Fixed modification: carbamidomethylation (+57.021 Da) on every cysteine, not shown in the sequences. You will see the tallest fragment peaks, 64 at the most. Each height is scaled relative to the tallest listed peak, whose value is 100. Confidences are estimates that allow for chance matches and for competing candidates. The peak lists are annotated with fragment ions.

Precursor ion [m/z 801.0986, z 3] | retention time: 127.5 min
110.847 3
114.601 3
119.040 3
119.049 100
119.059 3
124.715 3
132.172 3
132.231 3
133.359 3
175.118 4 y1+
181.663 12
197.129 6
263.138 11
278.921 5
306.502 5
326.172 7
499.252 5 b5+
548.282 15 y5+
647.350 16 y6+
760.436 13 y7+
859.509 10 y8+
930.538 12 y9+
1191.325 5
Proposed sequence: AAQDLLELANTSLMAVLVSQASR 90%
Mods: none | Formula: C102H177N29O35S | Calculated monoisotopic mass: 2400.2683 Da | Precursor error: +2.4 ppm | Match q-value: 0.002 | Species: Mycobacterium tuberculosis | Order not fixed by the main ion series: A1-L5, L6-M14, S19-S22

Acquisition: Taxonomy: Mycobacterium tuberculosis H37Rv. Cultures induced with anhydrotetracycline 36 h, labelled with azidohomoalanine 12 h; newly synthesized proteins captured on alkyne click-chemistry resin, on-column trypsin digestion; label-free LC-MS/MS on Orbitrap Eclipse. Digested with trypsin. Tandem mass spectra were obtained on Orbitrap Eclipse.